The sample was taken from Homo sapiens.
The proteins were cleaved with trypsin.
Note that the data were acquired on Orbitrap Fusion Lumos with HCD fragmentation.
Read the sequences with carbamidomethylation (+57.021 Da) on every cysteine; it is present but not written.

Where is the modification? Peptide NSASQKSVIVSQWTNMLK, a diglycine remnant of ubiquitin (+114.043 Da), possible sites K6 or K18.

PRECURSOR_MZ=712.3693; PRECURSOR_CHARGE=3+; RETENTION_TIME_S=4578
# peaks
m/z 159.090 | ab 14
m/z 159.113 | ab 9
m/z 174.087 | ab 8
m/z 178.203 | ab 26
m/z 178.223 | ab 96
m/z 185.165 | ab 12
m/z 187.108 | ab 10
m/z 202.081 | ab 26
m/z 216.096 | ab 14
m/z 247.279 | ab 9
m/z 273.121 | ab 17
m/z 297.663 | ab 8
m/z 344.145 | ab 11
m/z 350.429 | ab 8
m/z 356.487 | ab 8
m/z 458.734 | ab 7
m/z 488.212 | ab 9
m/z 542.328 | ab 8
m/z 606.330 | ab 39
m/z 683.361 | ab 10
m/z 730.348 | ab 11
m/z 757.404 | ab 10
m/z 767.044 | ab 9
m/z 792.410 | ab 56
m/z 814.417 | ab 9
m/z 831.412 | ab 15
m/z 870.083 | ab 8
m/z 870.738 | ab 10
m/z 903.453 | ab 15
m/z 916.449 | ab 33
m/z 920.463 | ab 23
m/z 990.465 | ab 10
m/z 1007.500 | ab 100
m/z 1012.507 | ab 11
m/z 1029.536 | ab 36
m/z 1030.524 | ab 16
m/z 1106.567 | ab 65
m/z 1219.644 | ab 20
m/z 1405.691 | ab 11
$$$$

The fragment evidence, y6 at 792.410, y8 at 1007.500 and y9 at 1106.567, agrees with K6 but not with K18. The peptide is NSASQK[+114.0429]SVIVSQWTNMLK; the site is K6.

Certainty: 99%
Assigned peaks: 606.330 (y5); 792.410 (y6); 920.463 (y7); 1007.500 (y8); 1106.567 (y9); 1219.644 (y10); 202.081 (b2); 273.121 (b3); 488.212 (b5); 730.348 (b6); 916.449 (b8); 458.734 (b8(2+)); 1029.536 (b9); 990.465 (y8-17); 1012.507 (b9-17); 174.087 (a2); 159.113 (int(SV-28)); 187.108 (int(SV)); 216.096 (int(SQ)); 542.328 (int(K[+114.0429]SVI)); 159.090 (immonium W)